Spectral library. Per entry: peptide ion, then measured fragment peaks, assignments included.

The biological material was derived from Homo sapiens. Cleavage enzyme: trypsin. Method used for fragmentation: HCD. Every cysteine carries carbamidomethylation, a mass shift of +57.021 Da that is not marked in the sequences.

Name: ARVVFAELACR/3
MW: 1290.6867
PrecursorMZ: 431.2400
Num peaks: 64
102.056 25 imm E
104.053 7
110.072 51
112.087 7 imm R-NH3
120.081 100 imm F
127.087 58
129.103 19
133.043 6 imm C(cam)
136.076 50
137.104 6
137.117 15
147.113 9
155.082 96
155.127 16
157.134 7 internal LA-CO
158.093 8 y1-NH3
173.129 8
175.119 45 y1
180.102 8
183.150 11
185.128 12 internal LA
185.165 10
197.129 11
199.181 9
201.087 7 internal AE
201.124 7
204.100 16
208.954 28
210.951 13
211.119 7 b2-NH3
227.103 19
228.146 10 b2
240.171 9
268.211 9
273.181 6
288.203 7
310.187 6 b3-NH3
318.123 13 y2-NH3
326.171 22
327.214 8 b3
335.150 22 y2
367.280 11
389.160 6 y3-NH3
398.288 13 a4
401.287 9
406.187 83 y3
426.283 38 b4
439.256 9
519.272 61 y4
545.357 19 a5
573.352 45 b5
581.354 8
591.362 6
593.376 69
616.394 25 a6
619.364 7
630.304 17 y5-H2O
644.389 37 b6
648.314 27 y5
706.397 11
706.459 9
719.352 13 y6
745.437 22 a7
773.432 48 b7
Match probability: 90%

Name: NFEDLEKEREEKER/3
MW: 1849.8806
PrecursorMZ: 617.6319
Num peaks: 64
120.081 16 imm F
130.065 3
175.086 4
175.118 8 y1
217.097 8
234.123 51 a2
235.107 3
245.094 2 b2-NH3
249.122 3 internal FE-CO
262.118 13 b2
277.117 2 internal FE
315.039 2
374.133 2 b3-NH3
391.160 5 b3
423.723 4 y6^2
432.255 3 y3
487.580 3 y11^3
488.244 5 y7^2
496.990 2
506.186 2 b4
524.592 4
530.593 4 y12^3
531.264 2
552.293 11 y8^2
561.295 1 y4
567.611 2
573.618 2
573.949 2
576.942 3
579.618 21 y13^3
582.946 18
587.307 2
591.279 2
591.616 2
591.953 3
592.278 6
596.620 2
596.955 3
600.281 3
602.623 2
605.953 7
606.284 13
607.809 2 y9-H2O^2
611.627 2 precursor-H2O^3
611.958 35 precursor-NH3^3
673.354 25 y10^2
690.335 2 y5
702.337 3
713.350 1
721.862 6 y11-H2O^2
722.359 6 y11-NH3^2
730.868 44 y11^2
765.867 2
770.860 2
777.374 2
777.875 3
786.384 16 y12-H2O^2
795.388 100 y12^2
800.385 4
801.403 3
860.413 1 y13-NH3^2
864.912 3
868.923 12 y13^2
873.915 26
Match probability: 99%

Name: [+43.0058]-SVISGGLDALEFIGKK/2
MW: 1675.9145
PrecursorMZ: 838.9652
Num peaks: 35
120.080 5 imm F
129.101 18 y1-H2O
136.075 6
147.113 5 y1
163.398 3
173.128 4 internal IS-CO
175.119 5
186.123 14 internal GK
201.121 18 internal IS
212.102 100 b2-H2O
230.113 52 b2
234.351 4
234.373 5
315.200 7 a3
326.173 3
332.229 20 y3
343.197 19 b3
390.205 3
430.232 5 b4
445.316 12 y4
461.240 4 internal ALEF
501.231 5
592.380 18 y5
721.422 7 y6
808.371 16
834.509 4 y7
890.412 4
905.542 6 y8
916.483 4
1020.570 7 y9
1172.188 4
1190.673 6 y11
1247.697 15 y12
1334.707 24
1335.733 29
Match probability: 99%